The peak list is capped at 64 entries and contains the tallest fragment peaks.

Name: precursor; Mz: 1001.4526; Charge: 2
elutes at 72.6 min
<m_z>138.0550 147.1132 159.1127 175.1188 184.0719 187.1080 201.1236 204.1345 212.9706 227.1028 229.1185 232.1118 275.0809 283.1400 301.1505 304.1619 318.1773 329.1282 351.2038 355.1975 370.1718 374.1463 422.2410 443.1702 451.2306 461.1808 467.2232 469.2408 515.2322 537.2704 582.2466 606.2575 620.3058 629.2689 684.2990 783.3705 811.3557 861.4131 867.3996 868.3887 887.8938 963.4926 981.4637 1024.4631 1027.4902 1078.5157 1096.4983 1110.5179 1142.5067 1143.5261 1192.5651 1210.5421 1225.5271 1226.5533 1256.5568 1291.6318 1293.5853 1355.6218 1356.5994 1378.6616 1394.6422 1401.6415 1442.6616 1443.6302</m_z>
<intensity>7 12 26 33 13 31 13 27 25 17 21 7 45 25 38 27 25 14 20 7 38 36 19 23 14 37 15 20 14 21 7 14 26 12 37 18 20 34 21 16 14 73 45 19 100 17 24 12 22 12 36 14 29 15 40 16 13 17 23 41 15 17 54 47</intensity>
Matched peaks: 147.1132 is y1, 204.1345 is y2, 351.2038 is y3, 422.2410 is y4, 537.2704 is y5, 684.2990 is y6, 783.3705 is y7, 1027.4902 is y9, 1142.5067 is y10, 1256.5568 is y11, 1355.6218 is y12, 1442.6616 is y13, 187.1080 is b2, 301.1505 is b3, 461.1808 is b4, 620.3058 is y6-CH4SO, 963.4926 is y9-CH4SO, 1078.5157 is y10-CH4SO, 1192.5651 is y11-CH4SO, 1291.6318 is y12-CH4SO, 1378.6616 is y13-CH4SO, 283.1400 is b3-H2O, 443.1702 is b4-H2O, 629.2689 is b6-H2O, 1401.6415 is b13-CH4SO, 159.1127 is a2, 374.1463 is int VNC(+57.02), 606.2575 is int PFVM(+15.99)D
Candidate sequences:
1. SVNC(+57.02)VSVNDPFVM(+15.99)DAFGK 99%
Elemental formula: C86H132N22O29S2
Monoisotopic mass: 2000.8972 Da
Precursor error: -3.3 ppm
Bonds covered: 15 of 17
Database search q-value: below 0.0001
Species: Dreissena polymorpha
Stretches of unproven order: S1-V2, P10-F11

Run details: Organism(s): Dreissena polymorpha. Peptides were produced with trypsin as the protease. Recorded on Q Exactive.